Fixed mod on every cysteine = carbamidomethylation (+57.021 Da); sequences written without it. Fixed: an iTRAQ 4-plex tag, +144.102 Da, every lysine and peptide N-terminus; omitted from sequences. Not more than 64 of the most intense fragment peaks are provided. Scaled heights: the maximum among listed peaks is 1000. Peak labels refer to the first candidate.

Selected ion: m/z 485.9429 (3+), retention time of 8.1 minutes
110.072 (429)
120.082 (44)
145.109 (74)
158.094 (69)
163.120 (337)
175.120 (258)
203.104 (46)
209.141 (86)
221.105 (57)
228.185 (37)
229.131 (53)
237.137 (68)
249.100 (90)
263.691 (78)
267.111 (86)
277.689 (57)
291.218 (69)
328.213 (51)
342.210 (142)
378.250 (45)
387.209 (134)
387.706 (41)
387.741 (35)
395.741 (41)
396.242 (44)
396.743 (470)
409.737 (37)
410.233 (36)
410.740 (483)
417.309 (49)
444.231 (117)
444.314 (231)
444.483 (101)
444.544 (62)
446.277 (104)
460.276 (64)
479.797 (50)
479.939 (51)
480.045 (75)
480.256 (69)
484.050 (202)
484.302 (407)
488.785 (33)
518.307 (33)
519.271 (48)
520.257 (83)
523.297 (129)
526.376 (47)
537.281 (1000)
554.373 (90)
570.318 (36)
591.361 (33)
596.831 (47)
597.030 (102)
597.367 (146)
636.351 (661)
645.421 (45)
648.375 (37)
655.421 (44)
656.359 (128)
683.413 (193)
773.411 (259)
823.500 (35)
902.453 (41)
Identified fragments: 175.120 [y1] | 480.256 [y4] | 537.281 [y5] | 636.351 [y6] | 773.411 [y7] | 387.209 [y7²⁺] | 902.453 [y8] | 520.257 [y9²⁺] | 417.309 [b1] | 554.373 [b2] | 277.689 [b2²⁺] | 683.413 [b3] | 342.210 [b3²⁺] | 410.740 [b4²⁺] | 460.276 [b5²⁺] | 488.785 [b6²⁺] | 158.094 [y1-NH3] | 229.131 [y2-NH3] | 519.271 [y5-H2O] | 523.297 [b7-H2O²⁺] | 596.831 [b8-H2O²⁺] | 526.376 [a2] | 655.421 [a3] | 479.939 [parent-H2O³⁺] | 209.141 [internal HV-CO] | 237.137 [internal HV] | 249.100 [internal HE-H2O] | 267.111 [internal HE] | 110.072 [immonium H] | 120.082 [immonium F] | 145.109 [cleaved tag]
ID: KHEHVGSFAR
Match probability: 90%
Modifications: only the fixed ones | Calculated mass: 1454.7986 Da | Error: +5.7 ppm | Share of listed intensity explained: 60% | Backbone bonds with an ion: 7 of 9 | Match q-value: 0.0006

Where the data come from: Sample species: Homo sapiens. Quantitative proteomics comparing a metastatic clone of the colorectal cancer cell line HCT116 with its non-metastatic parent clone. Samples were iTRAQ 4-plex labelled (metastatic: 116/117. Sample details: strain: HCT116; material: cells; health: colorectal cancer; itraq mix: metastatic clone (116, 117) vs non-metastatic parent clone (114, 115). Digestion protease: trypsin. Analysis was carried out on LTQ Orbitrap Velos.